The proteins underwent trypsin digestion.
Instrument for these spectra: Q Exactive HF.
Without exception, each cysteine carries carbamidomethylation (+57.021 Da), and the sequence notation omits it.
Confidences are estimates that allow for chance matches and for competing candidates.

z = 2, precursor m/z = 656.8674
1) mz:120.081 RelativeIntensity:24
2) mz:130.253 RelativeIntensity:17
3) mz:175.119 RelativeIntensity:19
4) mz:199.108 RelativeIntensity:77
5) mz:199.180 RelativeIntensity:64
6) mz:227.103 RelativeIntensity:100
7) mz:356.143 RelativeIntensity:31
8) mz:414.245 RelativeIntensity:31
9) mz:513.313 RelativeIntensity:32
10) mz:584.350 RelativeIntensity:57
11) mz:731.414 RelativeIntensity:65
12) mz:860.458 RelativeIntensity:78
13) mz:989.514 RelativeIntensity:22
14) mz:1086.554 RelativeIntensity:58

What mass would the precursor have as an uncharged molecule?
The m/z less the proton mass (1.00728), all multiplied by 2, is 1311.720 Da.

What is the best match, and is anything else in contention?
LLPEEFAVAAPR 0.99

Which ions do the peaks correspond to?
120.081 -> imm(F); 175.119 -> y1; 199.108 -> internal PE-CO; 199.180 -> a2; 227.103 -> internal PE; 356.143 -> internal PEE; 414.245 -> y4; 513.313 -> y5; 584.350 -> y6; 731.414 -> y7; 860.458 -> y8; 1086.554 -> y10